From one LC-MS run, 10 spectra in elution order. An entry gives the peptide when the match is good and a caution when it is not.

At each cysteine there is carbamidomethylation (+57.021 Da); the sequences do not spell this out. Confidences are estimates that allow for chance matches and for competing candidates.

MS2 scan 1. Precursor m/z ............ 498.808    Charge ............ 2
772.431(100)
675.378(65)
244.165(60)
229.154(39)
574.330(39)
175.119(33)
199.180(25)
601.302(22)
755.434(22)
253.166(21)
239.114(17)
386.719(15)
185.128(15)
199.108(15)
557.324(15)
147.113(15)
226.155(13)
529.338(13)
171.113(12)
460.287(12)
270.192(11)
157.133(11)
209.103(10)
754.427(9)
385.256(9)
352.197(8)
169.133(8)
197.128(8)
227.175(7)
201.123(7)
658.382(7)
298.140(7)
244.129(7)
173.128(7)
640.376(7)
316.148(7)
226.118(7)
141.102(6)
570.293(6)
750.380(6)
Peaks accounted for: [(147.113, "y1"), (244.165, "y2"), (244.129, "b2"), (557.324, "b5"), (226.155, "y2-H2O"), (226.118, "b2-H2O"), (529.338, "a5")]
First choice: KDSLLPVPK - tentative, 60%
Measured neutral mass: 995.601 Da

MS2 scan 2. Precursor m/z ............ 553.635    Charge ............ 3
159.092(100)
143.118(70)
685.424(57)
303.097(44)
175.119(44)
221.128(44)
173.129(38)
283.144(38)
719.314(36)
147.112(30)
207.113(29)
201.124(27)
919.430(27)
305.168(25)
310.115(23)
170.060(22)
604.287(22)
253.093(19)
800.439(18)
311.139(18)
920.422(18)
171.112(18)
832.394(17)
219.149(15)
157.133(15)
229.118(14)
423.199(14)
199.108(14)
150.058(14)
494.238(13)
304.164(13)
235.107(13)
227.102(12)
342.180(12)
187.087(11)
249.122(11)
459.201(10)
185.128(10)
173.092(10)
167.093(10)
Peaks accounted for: [(147.112, "y1"), (685.424, "y7"), (800.439, "y8"), (171.112, "b2"), (143.118, "a2")]
First choice: GLFYAIGHDPATGLVK - tentative, 60%
Measured neutral mass: 1657.883 Da

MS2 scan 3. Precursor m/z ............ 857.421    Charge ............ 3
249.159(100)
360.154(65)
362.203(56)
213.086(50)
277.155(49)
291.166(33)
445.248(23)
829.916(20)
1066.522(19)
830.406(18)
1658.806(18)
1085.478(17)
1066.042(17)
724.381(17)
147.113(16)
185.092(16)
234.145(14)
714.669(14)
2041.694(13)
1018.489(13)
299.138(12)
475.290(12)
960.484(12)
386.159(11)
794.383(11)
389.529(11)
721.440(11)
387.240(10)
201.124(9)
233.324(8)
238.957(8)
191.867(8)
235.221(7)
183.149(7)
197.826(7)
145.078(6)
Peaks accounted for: [(147.113, "y1"), (234.145, "y2"), (291.166, "y3"), (362.203, "y4"), (475.290, "y5"), (794.383, "y15++"), (1658.806, "y16"), (829.916, "y16++"), (277.155, "b2"), (249.159, "a2"), (185.092, "int(PD-CO)"), (213.086, "int(PD)"), (360.154, "int(PDF)")]
First choice: IYYPDFIAANQEDRADNVIAGSK - good, 90%
Measured neutral mass: 2569.241 Da | Order not fixed by the main ion series: I1-Y2, Y3-I7, A9-V18

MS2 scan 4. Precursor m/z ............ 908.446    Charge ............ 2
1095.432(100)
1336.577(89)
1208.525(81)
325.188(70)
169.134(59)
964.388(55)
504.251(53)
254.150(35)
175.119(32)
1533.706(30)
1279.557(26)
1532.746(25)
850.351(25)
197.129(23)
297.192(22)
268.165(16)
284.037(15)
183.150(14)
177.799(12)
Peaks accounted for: [(175.119, "y1"), (504.251, "y5"), (850.351, "y8"), (964.388, "y9"), (1095.432, "y10"), (1208.525, "y11"), (1279.557, "y12"), (1336.577, "y13"), (169.134, "int(PV-CO)"), (197.129, "int(PV)"), (254.150, "int(PVG)"), (268.165, "int(GLP)"), (325.188, "int(PVGA)")]
First choice: LGLPVGAIMNCADNSGAR - good, 90%
Measured neutral mass: 1814.877 Da | Order not fixed by the main ion series: L1-V5, C11-D13, N14-A17

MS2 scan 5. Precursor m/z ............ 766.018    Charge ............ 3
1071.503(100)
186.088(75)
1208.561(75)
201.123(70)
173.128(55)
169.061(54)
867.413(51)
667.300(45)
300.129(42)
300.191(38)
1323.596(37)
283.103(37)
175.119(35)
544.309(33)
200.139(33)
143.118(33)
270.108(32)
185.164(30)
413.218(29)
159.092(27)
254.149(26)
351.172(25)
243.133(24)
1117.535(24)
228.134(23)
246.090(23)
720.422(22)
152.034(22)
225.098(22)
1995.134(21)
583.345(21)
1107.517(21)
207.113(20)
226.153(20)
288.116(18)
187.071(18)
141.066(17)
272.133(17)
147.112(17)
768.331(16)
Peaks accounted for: [(175.119, "y1"), (667.300, "y5"), (867.413, "y7"), (1071.503, "y9"), (1208.561, "y10"), (1323.596, "y11"), (186.088, "b2"), (300.129, "b3"), (413.218, "b4"), (169.061, "b2-NH3"), (283.103, "b3-NH3"), (272.133, "a3"), (173.128, "int(TV-CO)"), (187.071, "int(AD)"), (200.139, "int(NL-CO)"), (201.123, "int(TV)"), (228.134, "int(NL)"), (246.090, "int(MN)")]
First choice: GQNLIMNMADHGFTVCAFNR - good, 90%
Measured neutral mass: 2295.032 Da | Order not fixed by the main ion series: G1-Q2, I5-A9, G12-F13, T14-V15, C16-N19

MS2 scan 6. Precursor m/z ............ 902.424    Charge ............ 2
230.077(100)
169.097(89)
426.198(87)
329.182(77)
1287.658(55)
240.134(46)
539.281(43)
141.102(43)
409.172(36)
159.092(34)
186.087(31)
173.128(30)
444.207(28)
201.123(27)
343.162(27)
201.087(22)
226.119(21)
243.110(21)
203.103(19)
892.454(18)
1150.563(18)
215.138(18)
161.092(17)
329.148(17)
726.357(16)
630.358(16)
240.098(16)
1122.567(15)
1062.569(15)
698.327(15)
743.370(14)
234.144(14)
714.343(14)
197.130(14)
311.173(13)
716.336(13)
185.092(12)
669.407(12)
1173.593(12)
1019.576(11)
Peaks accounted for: [(161.092, "y2"), (329.182, "y4"), (230.077, "b2"), (343.162, "b3"), (444.207, "b4"), (743.370, "b6"), (311.173, "y4-H2O"), (426.198, "b4-H2O"), (539.281, "b5-H2O"), (240.134, "int(PAA)"), (159.092, "immonium W")]
First choice: DNLTLWTSSEAEQPAAA - good, 90%
Measured neutral mass: 1802.833 Da | Order not fixed by the main ion series: D1-N2, L5-W6, T7-Q13, P14-A15

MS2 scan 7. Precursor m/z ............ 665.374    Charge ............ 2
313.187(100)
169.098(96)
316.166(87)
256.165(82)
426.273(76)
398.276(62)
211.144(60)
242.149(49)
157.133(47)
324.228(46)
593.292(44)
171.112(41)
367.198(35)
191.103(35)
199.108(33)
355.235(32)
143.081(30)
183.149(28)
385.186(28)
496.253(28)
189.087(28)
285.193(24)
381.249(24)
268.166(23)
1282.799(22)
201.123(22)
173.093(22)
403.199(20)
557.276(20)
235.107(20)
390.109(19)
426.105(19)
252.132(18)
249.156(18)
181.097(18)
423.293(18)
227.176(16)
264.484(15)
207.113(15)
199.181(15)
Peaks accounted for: [(191.103, "y2"), (593.292, "y6"), (143.081, "b2"), (256.165, "b3"), (426.273, "b5"), (173.093, "y2-H2O"), (398.276, "a5"), (268.166, "int(GIP)"), (316.166, "int(PAF)"), (355.235, "int(ALLG)"), (367.198, "int(PTPA)"), (381.249, "int(LGIP)"), (403.199, "int(PAFS)")]
First choice: AALLGIPTPAFSTA - fair, 75%
Measured neutral mass: 1328.733 Da

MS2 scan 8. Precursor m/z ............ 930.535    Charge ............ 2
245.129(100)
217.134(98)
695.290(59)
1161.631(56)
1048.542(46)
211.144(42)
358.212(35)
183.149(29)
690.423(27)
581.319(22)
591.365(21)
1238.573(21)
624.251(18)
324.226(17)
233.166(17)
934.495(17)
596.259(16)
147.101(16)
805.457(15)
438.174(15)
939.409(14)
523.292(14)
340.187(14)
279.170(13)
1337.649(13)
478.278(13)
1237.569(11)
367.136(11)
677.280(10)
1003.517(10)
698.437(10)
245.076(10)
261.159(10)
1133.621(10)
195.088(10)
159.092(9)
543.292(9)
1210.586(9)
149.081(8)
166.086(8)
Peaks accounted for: [(195.088, "b2"), (478.278, "b5"), (591.365, "b6"), (690.423, "b7"), (805.457, "b8"), (934.495, "b9"), (1048.542, "b10"), (1161.631, "b11"), (581.319, "b11++"), (324.226, "int(LPI)")]
First choice: HGVLALVDENLPIIMIL - firm, 99%
Measured neutral mass: 1859.055 Da | Order not fixed by the main ion series: H1-G2, V3-A5, P12-L17

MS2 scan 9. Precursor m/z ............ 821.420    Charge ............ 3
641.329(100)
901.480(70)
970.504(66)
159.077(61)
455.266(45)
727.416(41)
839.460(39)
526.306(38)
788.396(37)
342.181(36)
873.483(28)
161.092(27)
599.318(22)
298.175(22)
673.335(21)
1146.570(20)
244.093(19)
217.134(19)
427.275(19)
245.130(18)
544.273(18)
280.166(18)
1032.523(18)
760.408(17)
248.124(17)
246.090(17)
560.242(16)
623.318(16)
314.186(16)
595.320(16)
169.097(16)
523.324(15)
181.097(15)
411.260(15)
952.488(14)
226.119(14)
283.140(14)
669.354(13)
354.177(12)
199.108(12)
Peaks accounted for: [(161.092, "y2"), (248.124, "y3"), (244.093, "b2"), (669.354, "b6"), (839.460, "b8"), (970.504, "b9"), (354.177, "b3-H2O"), (226.119, "b4-H2O++"), (952.488, "b9-H2O"), (246.090, "int(MGG)"), (280.166, "int(PTV-H2O)"), (298.175, "int(PTV)"), (342.181, "int(PPF)"), (411.260, "int(PTVL)"), (455.266, "int(PPFL)"), (526.306, "int(PPFLA)"), (544.273, "int(PFLAD)"), (599.318, "int(PTVLGM)"), (641.329, "int(PPFLAD)")]
First choice: DQKPTVLGMPPFLADFLMGGVSAA - good, 90%
Measured neutral mass: 2461.238 Da | Order not fixed by the main ion series: D1-Q2, K3-V6, L7-G8, P10-V21

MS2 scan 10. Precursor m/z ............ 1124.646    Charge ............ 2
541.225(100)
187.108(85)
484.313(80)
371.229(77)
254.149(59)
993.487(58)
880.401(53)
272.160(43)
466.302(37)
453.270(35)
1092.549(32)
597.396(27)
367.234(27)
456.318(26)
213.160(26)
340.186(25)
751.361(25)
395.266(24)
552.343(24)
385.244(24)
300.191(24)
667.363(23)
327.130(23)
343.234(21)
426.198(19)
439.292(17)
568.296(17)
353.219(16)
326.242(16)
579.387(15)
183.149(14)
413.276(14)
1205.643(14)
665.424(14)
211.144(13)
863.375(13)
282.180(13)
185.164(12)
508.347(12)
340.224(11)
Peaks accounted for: [(187.108, "y2"), (300.191, "y3"), (272.160, "b3"), (371.229, "b4"), (484.313, "b5"), (597.396, "b6"), (282.180, "y3-H2O"), (254.149, "b3-H2O"), (353.219, "b4-H2O"), (466.302, "b5-H2O"), (579.387, "b6-H2O"), (343.234, "a4"), (456.318, "a5"), (326.242, "int(LVL)"), (327.130, "int(PND)"), (340.186, "int(PIE)"), (413.276, "int(SLVL)"), (426.198, "int(PNDV)"), (453.270, "int(PIEL)"), (541.225, "int(PNDVD)"), (552.343, "int(PIELV)"), (665.424, "int(PIELVI)")]
First choice: ASLVLIPNDVDPIELVIFLPA - good, 90%
Measured neutral mass: 2247.277 Da | Order not fixed by the main ion series: A1-L3, P7-F18, P20-A21

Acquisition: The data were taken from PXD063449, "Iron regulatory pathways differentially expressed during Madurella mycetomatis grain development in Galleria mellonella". Derived from Madurella mycetomatis. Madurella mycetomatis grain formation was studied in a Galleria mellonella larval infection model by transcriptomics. Experimental condition: strain: MM55; material: mycelia; treatment: iron limitation; time: 7 days; medium: iron-deplete yeast nitrogen base with glucose and glutamine, pH 6.5; extract: SDS lysate, FASP tryptic digest. The protein sample was treated with trypsin for digestion. Acquired on Q Exactive with HCD.